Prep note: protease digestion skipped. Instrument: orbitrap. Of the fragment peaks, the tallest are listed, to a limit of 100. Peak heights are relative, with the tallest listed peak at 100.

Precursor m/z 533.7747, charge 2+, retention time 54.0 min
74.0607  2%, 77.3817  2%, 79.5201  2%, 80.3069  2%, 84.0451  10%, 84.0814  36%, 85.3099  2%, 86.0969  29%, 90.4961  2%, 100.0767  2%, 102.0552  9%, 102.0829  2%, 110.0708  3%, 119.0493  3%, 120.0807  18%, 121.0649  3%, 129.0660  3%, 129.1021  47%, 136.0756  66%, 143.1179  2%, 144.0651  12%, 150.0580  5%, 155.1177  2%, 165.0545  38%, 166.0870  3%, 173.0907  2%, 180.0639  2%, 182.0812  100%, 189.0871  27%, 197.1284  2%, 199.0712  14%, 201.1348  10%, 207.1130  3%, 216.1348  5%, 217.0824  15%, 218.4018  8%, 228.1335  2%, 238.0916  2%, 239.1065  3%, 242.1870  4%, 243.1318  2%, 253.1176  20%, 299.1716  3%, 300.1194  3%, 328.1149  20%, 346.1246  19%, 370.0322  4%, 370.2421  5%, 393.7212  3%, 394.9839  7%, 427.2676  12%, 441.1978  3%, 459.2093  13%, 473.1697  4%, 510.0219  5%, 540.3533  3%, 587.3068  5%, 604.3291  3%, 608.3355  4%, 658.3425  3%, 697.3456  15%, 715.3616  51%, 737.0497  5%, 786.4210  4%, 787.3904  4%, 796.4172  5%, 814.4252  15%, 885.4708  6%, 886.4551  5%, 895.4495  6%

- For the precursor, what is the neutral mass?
  Applying (m/z − 1.00728) × 2 yields 1065.535 Da.

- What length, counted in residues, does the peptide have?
  Number of residues: 9.

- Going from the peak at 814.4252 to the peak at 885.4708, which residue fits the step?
  The interval measures 71.0456 and matches alanine (A), residue mass 71.0371.

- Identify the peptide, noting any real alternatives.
  1. DTELKQVAY 99%

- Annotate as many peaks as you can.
  y1 = 182.08, y2 = 253.12, y5 = 608.34, b2 = 217.08, b3 = 346.12, b4 = 459.21, b5 = 587.31, b6 = 715.36, b7 = 814.43, b8 = 885.47, b2-H2O = 199.07, b3-H2O = 328.11, b4-H2O = 441.20, b6-H2O = 697.35, b7-H2O = 796.42, a2 = 189.09, internal-QV = 228.13, internal-LK = 242.19, internal-EL = 243.13, internal-QVA = 299.17, internal-LKQ = 370.24, internal-KQVA = 427.27, imm(T) = 74.06, imm(E-H2O) = 84.05, imm(K-NH3) = 84.08, imm(L/I) = 86.10, imm(E) = 102.06, imm(Y) = 136.08

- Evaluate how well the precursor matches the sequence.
  The error is +0.6 ppm relative to the theoretical m/z of 533.7744.

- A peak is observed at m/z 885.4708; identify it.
  m/z 885.4708 is identified as b8, representing the first 8 residues (DTELKQVA), charge 1+.

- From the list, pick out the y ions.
  y1, y2 and y5.

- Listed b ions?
  b2, b3, b4, b5, b6, b7 and b8.